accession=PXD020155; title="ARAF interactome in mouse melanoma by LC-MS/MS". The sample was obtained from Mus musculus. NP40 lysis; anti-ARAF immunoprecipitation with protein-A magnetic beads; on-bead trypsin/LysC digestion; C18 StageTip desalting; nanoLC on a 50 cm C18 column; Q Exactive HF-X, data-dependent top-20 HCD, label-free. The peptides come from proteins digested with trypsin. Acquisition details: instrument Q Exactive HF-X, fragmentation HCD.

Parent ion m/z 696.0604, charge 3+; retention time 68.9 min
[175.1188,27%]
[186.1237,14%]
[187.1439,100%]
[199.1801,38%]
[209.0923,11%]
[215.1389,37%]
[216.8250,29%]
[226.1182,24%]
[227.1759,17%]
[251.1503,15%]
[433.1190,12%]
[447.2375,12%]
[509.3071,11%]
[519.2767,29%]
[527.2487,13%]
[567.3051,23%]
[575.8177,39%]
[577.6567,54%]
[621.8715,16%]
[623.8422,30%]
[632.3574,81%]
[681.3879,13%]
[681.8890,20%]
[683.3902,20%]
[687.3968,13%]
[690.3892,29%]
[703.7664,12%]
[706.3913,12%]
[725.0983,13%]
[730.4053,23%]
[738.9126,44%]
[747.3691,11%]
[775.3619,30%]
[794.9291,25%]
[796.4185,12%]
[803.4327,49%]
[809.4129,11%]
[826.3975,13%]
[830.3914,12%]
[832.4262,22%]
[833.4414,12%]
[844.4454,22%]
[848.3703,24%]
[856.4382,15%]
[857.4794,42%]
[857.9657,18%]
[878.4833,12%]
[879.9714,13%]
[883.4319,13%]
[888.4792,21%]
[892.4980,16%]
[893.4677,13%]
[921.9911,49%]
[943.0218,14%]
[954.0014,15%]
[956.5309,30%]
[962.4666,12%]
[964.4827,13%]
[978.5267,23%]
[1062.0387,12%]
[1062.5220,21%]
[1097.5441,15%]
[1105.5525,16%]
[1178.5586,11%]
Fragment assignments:
175.1188,y1 +R
844.4454,y7
706.3913,y12++
577.6567,y14+++ +YR
227.1759,b2 +LL
519.2767,b4 +EY
621.8715,b10++
892.4980,b15++
956.5309,b16++ +Q
857.4794,y14-NH3++
921.9911,y15-NH3++
978.5267,y16-NH3++
199.1801,a2
690.3892,precursor-NH3+++
Best candidate: LLEYRLNALRGLWNAQR, 0.90
PTMs: none; Formula: C94H152N30O24; Precursor error: -0.1 ppm; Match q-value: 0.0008; Protein: HECT domain E3 ubiquitin protein ligase 4 (Hectd4, E9Q2E4); Taxon: Mus musculus; Observed mass: 2085.159 Da; Order taken from the database: L6-R10, G11-A15